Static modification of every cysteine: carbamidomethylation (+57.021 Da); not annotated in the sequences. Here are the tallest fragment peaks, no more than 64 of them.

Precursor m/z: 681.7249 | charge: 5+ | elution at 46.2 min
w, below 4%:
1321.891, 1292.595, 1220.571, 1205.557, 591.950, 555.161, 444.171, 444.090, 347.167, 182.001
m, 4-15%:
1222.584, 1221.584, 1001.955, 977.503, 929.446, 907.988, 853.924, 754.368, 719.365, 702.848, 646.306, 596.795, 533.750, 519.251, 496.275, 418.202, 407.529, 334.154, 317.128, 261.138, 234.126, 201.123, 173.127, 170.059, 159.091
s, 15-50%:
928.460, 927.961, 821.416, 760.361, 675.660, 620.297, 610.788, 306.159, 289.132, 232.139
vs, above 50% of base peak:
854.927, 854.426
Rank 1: CPWATEICKEETPALVDLAPGHAAACFHPR
Match confidence: 60%
Assigned peaks:
y11^2	610.788
y14^2	760.361
imm. W	159.091
y13^2	702.848
y12^2	646.306
y8	929.446
y11^3	407.529
y9^2	533.750
y11	1220.571
b3	444.171
Likely interfering peptide: WFSLCRVDGVTVTTADGR, 3+, precursor 680.67. Ions: y2 232.139, b2 334.154, y3 347.167, y4 418.202, y5 519.251, y6 620.297, y7 719.365

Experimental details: The sample material stems from Mycolicibacterium smegmatis. Experimental condition: material: cells; genotype: wild type (untagged); time: stationary phase (24 h); medium: Middlebrook 7H9 with 0.2% glycerol and 0.05% Tween 80; extract: anti-FLAG immunoprecipitation eluate. Proteins were cut into peptides with trypsin. The instrument in this experiment was Orbitrap Fusion Lumos; ions were fragmented by HCD.